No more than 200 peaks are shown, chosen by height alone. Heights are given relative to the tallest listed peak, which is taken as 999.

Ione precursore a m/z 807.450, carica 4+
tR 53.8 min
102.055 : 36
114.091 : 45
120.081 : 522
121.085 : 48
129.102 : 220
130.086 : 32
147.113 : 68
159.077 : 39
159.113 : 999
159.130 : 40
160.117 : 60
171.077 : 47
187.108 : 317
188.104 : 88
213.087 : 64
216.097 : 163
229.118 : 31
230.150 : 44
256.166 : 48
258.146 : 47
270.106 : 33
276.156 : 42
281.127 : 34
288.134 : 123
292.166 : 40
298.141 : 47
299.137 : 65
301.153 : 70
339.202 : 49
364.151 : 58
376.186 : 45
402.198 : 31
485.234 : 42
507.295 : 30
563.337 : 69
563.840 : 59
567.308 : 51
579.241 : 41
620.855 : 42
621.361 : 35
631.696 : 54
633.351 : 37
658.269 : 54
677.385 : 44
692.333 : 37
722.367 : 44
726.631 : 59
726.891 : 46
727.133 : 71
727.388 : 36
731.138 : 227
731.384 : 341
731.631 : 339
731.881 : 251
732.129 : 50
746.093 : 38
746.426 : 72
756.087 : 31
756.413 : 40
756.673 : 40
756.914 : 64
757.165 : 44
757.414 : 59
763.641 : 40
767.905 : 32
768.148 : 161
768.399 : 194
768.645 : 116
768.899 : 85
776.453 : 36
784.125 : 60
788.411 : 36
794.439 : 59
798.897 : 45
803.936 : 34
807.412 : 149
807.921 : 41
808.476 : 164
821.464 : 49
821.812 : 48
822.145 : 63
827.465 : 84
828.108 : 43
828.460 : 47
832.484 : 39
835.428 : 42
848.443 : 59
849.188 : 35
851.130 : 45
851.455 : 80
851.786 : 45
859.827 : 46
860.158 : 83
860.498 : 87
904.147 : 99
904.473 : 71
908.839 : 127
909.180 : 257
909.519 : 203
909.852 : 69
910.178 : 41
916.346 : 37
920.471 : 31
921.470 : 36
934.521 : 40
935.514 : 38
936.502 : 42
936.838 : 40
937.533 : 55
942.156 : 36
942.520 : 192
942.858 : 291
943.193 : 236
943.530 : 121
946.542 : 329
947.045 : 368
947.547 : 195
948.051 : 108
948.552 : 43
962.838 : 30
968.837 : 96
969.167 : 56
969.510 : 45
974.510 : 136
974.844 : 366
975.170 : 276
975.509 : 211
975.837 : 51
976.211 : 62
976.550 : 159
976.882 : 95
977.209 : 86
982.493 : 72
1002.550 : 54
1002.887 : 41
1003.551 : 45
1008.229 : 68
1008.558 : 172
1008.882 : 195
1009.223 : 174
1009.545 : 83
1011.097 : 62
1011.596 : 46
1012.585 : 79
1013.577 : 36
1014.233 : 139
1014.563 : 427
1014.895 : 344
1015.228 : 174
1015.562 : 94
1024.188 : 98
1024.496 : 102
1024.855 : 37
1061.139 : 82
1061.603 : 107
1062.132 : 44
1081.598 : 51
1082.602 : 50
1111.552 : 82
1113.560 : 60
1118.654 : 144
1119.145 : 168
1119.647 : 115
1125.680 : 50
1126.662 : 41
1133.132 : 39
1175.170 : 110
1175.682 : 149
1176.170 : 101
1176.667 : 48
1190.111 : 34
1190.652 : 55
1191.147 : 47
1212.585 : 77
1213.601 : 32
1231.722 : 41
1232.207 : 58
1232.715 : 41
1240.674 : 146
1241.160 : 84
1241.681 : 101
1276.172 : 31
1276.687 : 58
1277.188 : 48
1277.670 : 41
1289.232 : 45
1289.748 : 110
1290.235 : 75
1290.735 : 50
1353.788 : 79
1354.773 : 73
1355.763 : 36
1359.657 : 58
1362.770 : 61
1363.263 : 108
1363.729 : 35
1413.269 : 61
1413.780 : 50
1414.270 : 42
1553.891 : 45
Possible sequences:
#1 SVNTTFDLLDTKPLQSIIDLGKFIYKEK (near certain)
From protein: Tetracyclin repressor-like C-terminal domain-containing protein (Celly_3161, F0RE23)
Residues: 187-214
Taxon: Cellulophaga lytica
Peak labels:
- 102.055: Imm-E
- 120.081: Imm-F
- 121.085: Imm-F 13C
- 129.102: y1-H2O
- 130.086: y1-NH3
- 147.113: y1
- 159.113: a2
- 160.117: a2 13C
- 187.108: b2
- 258.146: y2-H2O
- 276.156: y2
- 301.153: b3
- 339.202: int. PLQ
- 364.151: int. TFD
- 376.186: int. FDL
- 402.198: b4
- 485.234: b5-H2O
- 563.337: y9++
- 563.840: y9++ 13C
- 567.308: y4
- 620.855: y10++
- 621.361: y10++ 13C
- 677.385: y11++
- 746.093: y19+++
- 746.426: y19+++ 13C
- 821.464: y21+++
- 827.465: y6
- 832.484: y14-H2O++
- 859.827: y22+++
- 860.158: y22+++ 13C
- 860.498: y22+++ 13C2
- 908.839: y23+++
- 909.180: y23+++ 13C
- 909.519: y23+++ 13C2
- 909.852: y23+++ 13C3
- 937.533: y7-H2O
- 942.520: y24+++
- 942.858: y24+++ 13C
- 943.193: y24+++ 13C2
- 943.530: y24+++ 13C3
- 946.542: y16++
- 947.045: y16++ 13C
- 947.547: y16++ 13C2
- 948.051: y16++ 13C3
- 976.211: y25+++
- 976.550: y25+++ 13C
- 976.882: y25+++ 13C2
- 977.209: y25+++ 13C3
- 1012.585: y8
- 1014.233: y26+++
- 1014.563: y26+++ 13C
- 1014.895: y26+++ 13C2
- 1015.228: y26+++ 13C3
- 1061.139: y18++
- 1118.654: y19++
- 1125.680: y9
- 1175.170: y20++
- 1231.722: y21++
- 1240.674: y10
- 1241.681: y10 13C
- 1289.232: y22++
- 1353.788: y11
- 1362.770: y23++
- 1363.263: y23++ 13C
- 1413.269: y24++
- 1413.780: y24++ 13C
- 1414.270: y24++ 13C2
- 1553.891: y13
Probable co-eluting peptide: GVVFTEFLEMVESK (2+), giving b3 256.166, y7 835.428, y8 982.493, y10 1212.585, y11 1359.657

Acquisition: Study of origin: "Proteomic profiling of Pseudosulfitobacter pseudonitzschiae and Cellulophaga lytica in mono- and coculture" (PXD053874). Organisms in this study: Cellulophaga lytica and Pseudosulfitobacter pseudonitzschiae. The sample: material: cells from agar colonies; medium: RMAR agar (1.2% agar). Peptides were produced with trypsin as the protease. The mass spectrometer used was Orbitrap Exploris 480, with HCD as the fragmentation method.